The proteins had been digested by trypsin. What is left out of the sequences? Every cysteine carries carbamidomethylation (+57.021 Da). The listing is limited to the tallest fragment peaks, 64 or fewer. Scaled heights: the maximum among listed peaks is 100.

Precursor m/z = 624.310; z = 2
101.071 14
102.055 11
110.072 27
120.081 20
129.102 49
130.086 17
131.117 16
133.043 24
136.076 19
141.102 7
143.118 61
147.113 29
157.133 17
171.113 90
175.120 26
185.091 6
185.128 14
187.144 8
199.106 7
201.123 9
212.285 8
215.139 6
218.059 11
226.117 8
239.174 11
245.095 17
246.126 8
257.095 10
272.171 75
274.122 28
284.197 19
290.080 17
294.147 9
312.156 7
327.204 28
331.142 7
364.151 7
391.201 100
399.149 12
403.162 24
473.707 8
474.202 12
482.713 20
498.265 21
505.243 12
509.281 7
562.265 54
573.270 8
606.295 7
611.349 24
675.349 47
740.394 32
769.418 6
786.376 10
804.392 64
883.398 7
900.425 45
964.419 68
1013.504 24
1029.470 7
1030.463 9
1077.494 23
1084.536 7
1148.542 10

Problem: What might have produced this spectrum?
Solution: VALCELGNPM[Oxidation]K (confidence 0.99)

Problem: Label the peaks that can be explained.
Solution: Imm-E = 102.055, y1-H2O = 129.102, y1-NH3 = 130.086, Imm-C(cam) = 133.043, a2 = 143.118, y1 = 147.113, int AL-CO = 157.133, b2 = 171.113, int AL = 185.128, int PM[Oxidation] = 245.095, int LC-CO = 246.126, int LC = 274.122, b3 = 284.197, int CE = 290.080, y2 = 294.147, y3-CH4SO = 327.204, y3 = 391.201, int LCE = 403.162, y8-H2O^2 = 473.707, y8-NH3^2 = 474.202, y8^2 = 482.713, y5-CH4SO = 498.265, y4 = 505.243, y5 = 562.265, b5 = 573.270, y6-CH4SO = 611.349, y6 = 675.349, y7-CH4SO = 740.394, y7-H2O = 786.376, y7 = 804.392, y8-CH4SO = 900.425, y8 = 964.419, y9-CH4SO = 1013.504, y10 = 1148.542

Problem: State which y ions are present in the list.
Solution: y1, y2, y3, y4, y5, y6, y7, y8 and y10.

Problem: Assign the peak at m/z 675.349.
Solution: The m/z 675.349 peak is y6, meaning the last 6 residues (LGNPMK), charge 1+.